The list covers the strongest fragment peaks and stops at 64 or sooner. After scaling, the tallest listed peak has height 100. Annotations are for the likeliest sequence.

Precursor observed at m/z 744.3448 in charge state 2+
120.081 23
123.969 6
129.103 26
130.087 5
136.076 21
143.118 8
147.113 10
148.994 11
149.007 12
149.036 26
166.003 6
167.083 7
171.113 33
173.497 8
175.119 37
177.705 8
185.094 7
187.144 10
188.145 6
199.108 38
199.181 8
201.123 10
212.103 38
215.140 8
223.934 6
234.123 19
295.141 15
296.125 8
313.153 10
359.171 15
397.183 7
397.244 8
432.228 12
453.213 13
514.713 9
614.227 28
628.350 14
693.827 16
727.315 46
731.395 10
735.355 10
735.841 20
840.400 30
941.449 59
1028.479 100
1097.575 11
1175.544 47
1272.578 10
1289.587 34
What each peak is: 120.081 is imm(F) | 136.076 is imm(Y) | 171.113 is a2 | 175.119 is y1 | 187.144 is internal-TL-CO | 199.108 is b2 | 212.103 is internal-PN | 215.140 is internal-TL | 295.141 is b3-H2O | 296.125 is b3-NH3 | 313.153 is b3 | 359.171 is internal-PNF | 453.213 is y3 | 614.227 is y4 | 693.827 is y11++ | 727.315 is y5 | 735.355 is p-H2O++ | 735.841 is p-NH3++ | 840.400 is y6 | 941.449 is y7 | 1028.479 is y8 | 1175.544 is y9 | 1272.578 is y10-NH3 | 1289.587 is y10
Best match: TPNFSTLLC(cm)YDR (99%)
Modifications: carboxymethylation on C9
Molecular formula: C65H98N16O22S
Precursor mass error: -0.8 ppm
Matched intensity: 72%
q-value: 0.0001
Source protein: THO complex subunit 2 (THOC2, Q8NI27)
Taxon: Homo sapiens
Neutral mass: 1486.675 Da
Residues the ladder does not order: Y10-D11

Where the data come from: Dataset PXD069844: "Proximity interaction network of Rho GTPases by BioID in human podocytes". Sample organism: Homo sapiens. Sample details: material: immortalized podocytes, streptavidin pulldown; treatment: BioID bait Cdc42; genotype: wild type. For digestion, trypsin was used. MS used: Orbitrap Fusion.